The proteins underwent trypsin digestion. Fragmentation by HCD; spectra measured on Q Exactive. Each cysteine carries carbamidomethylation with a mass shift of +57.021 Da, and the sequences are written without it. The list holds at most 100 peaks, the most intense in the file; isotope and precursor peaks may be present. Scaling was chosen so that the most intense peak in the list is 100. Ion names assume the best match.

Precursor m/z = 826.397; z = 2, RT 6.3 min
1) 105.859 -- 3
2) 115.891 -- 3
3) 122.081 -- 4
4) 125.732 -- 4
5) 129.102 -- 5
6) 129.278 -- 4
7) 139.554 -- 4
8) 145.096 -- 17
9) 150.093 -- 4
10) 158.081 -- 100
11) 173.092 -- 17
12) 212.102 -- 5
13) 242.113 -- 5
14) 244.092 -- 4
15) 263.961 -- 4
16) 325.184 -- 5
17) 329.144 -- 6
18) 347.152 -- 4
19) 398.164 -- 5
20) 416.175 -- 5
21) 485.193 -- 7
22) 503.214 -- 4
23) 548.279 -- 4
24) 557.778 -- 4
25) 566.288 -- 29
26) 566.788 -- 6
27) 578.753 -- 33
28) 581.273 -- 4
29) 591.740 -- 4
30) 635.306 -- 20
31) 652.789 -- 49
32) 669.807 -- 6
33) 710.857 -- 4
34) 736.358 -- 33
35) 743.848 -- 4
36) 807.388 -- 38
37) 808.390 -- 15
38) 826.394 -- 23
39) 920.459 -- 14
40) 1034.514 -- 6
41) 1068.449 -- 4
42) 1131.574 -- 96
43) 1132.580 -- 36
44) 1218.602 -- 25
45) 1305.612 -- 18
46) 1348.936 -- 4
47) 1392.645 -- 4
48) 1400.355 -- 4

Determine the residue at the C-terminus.
The residue is arginine (R).

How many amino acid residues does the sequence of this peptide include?
17 residues long.

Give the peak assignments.
548.279  y5
635.306  y6
736.358  y7
807.388  y8
920.459  y9
1034.514  y10
1131.574  y11
566.288  y11^2+
1218.602  y12
1305.612  y13
1392.645  y14
173.092  b2
347.152  b4
557.778  y11-17^2+
242.113  b3-18
329.144  b4-18
416.175  b5-18
503.214  b6-18
145.096  a2
826.394  p^2+
212.102  internal-PN
325.184  internal-PNL
566.788  y11^2+ 13C
808.390  y8 13C
1132.580  y11 13C

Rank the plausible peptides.
1. TASSSSPNLATSTQSGR - 0.99

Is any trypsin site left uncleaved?
Missed sites: 0.